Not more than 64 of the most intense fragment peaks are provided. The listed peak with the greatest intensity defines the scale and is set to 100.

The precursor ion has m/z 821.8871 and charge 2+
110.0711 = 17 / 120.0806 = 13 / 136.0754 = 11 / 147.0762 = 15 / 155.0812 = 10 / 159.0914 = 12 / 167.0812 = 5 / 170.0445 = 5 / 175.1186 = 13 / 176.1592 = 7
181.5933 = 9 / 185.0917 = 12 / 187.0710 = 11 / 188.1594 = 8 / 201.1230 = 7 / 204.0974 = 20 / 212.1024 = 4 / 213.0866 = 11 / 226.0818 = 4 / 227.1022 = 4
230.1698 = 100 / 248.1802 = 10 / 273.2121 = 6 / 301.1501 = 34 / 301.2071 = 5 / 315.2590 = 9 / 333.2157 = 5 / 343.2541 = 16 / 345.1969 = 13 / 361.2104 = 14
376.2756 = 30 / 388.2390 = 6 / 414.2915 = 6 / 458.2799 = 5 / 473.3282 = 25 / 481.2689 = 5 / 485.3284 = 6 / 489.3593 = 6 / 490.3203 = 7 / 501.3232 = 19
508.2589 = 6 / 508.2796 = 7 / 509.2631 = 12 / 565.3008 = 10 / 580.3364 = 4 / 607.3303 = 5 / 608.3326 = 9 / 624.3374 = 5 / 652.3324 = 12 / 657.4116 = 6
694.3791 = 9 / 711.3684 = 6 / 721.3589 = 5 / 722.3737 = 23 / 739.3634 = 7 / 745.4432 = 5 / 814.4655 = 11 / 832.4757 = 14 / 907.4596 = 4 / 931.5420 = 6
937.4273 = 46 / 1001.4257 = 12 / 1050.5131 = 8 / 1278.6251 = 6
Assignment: (+229.16)-MFGSSM(+15.99)DLIDPGQ (99%)
PTMs: a TMT 6/10/11-plex tag on the N-terminus and oxidation on M6; Elemental formula: C67[13C]4H112N15[15N]O24S2; Matched intensity: 44%; Bonds covered: 9 of 12; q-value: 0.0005; Protein match: cAMP-dependent protein kinase type II-alpha regulatory subunit (PRKAR2A, C1PIG4); Residues: 389-401; Observed mass: 1641.760 Da
Ion assignments: whole tag (230.1698), b7-CH4SO (937.4273), y3 (301.1501), y2 (204.0974), y1 (147.0762), b1 (361.2104), immonium F (120.0806), b7 (1001.4257), b4 (652.3324), y2-NH3 (187.0710), b3 (565.3008), b8-CH4SO (1050.5131), b5 (739.3634), b2 (508.2796), b10-CH4SO (1278.6251), a5 (711.3684), b5-H2O (721.3589), a1 (333.2157), y6-H2O (624.3374)

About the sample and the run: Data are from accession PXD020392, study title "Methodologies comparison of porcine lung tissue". organism=Sus scrofa domesticus. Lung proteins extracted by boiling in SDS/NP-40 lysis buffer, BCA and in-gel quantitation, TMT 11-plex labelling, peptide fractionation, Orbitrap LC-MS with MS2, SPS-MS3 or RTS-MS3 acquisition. Experimental condition: material: lung tissue; tmt mix: control and hydrogen sulfide inhalation lung samples; fraction: fraction 4. The protease here was trypsin. MS instrument: Orbitrap Fusion Lumos | fragmentation: HCD.